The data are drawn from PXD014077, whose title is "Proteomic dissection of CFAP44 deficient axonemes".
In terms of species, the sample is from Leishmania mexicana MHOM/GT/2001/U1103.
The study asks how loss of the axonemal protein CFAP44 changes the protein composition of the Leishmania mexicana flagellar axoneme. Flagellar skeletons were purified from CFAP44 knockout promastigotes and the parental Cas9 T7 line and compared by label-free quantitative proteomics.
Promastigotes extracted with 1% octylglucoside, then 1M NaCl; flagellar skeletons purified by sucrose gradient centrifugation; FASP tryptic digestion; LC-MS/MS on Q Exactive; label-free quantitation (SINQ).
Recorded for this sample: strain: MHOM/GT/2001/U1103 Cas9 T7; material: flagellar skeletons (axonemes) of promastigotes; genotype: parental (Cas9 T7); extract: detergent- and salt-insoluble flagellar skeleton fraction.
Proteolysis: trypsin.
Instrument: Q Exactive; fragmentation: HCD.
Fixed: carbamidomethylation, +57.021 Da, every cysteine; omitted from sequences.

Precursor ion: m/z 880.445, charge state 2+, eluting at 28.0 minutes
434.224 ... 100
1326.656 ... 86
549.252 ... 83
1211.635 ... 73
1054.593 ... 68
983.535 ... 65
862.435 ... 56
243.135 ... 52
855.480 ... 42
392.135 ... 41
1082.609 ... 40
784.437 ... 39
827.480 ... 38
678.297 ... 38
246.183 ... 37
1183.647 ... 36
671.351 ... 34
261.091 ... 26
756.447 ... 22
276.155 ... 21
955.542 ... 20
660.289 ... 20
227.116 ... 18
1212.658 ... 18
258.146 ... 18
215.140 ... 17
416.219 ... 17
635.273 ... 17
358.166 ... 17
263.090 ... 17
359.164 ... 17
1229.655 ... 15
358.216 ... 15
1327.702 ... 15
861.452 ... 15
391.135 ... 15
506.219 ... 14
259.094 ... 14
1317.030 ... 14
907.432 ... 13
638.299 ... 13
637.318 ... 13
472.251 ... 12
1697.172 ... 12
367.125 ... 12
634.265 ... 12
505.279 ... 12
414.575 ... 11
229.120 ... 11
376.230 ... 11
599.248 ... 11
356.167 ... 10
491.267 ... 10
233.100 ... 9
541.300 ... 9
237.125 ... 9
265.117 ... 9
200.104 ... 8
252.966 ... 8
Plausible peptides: {"SRVEAQLAQVEN[+0.9840]GTEK": "99%"}
Modifications: deamidation on N12
Chemical formula: C72H122N22O29
Bonds covered: 9 of 15
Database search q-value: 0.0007
Source protein: Dynein heavy chain (LMXM_28_2880, E9B0B0)
Residues: 2743-2758
Fragment ions:
200.104 → internal-AQ
227.116 → b2-NH3
229.120 → internal-VE
258.146 → y2-H2O
276.155 → y2
416.219 → y4-H2O
434.224 → y4
472.251 → b4
549.252 → y5
660.289 → y6-H2O
671.351 → b6
678.297 → y6
784.437 → b7
827.480 → a8
855.480 → b8
983.535 → b9
1082.609 → b10
1183.647 → a11
1211.635 → b11
1326.656 → b12